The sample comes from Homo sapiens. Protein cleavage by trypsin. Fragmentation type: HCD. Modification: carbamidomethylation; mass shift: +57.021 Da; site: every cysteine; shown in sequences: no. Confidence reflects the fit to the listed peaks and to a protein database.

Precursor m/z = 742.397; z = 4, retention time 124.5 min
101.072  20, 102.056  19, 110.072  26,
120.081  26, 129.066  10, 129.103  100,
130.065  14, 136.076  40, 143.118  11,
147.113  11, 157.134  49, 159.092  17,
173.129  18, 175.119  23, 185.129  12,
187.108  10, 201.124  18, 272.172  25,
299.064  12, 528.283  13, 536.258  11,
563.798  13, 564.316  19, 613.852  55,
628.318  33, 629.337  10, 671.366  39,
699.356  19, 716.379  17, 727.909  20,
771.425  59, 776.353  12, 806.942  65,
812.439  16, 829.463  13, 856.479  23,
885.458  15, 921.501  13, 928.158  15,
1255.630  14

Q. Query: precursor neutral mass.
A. From (m/z − 1.00728) × 4 we get 2965.559 Da.

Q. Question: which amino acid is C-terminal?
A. Residue: arginine (R).

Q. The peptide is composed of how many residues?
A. A total of 28 residues.

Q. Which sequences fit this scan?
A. ALKEQREEAAEVASLDVANIISGSGRPR
Conf.: firm, 99%
Next best: n/a

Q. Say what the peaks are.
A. Q immonium at 101.072, E immonium at 102.056, a2 at 157.134, int SL-28 at 173.129, y1 at 175.119, b2 at 185.129, int SL at 201.124, y2 at 272.172, b9^2+ at 528.283, b10^2+ at 563.798, y11^2+ at 564.316, y12^2+ at 613.852, b11^2+ at 628.318, y13^2+ at 671.366, y7-17 at 699.356, y7 at 716.379, y14^2+ at 727.909, y15^2+ at 771.425, y16^2+ at 806.942, y8-17 at 812.439, y8 at 829.463, y17^2+ at 856.479, y25^3+ at 885.458, y26^3+ at 928.158, b11 at 1255.630

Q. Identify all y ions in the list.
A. y1, y2, y7, y8, y11, y12, y13, y14, y15, y16, y17, y25 and y26.

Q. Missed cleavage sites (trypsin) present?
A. The missed-cleavage count is 2, with no cut after K3 and R6.